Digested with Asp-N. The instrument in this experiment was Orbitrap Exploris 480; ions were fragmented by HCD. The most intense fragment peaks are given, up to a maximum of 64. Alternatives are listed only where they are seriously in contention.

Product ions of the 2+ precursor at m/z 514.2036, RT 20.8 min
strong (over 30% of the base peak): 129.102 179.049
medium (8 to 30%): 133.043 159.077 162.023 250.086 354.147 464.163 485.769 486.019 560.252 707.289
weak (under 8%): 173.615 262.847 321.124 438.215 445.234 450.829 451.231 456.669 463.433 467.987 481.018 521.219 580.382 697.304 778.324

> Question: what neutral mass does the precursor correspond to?
The neutral mass is 1026.393 Da, from (m/z − 1.00728) × 2.

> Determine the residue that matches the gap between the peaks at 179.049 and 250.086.
Difference 71.037, in line with alanine (A) (residue mass 71.037).

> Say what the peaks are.
m/z 179.049: y1
m/z 250.086: y2
m/z 321.124: y3
m/z 560.252: b5
m/z 707.289: b6
m/z 354.147: b6^2
m/z 778.324: b7
m/z 159.077: a2
m/z 464.163: NMM(+15.99)A internal
m/z 521.219: KNMM(+15.99) internal
m/z 133.043: immonium C(cam)

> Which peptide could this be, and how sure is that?
DAKNMM(+15.99)AAC(+57.02) [very likely]

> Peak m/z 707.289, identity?
Ion b6 is the peak at m/z 707.289: the first 6 residues (DAKNMM), charge 1+.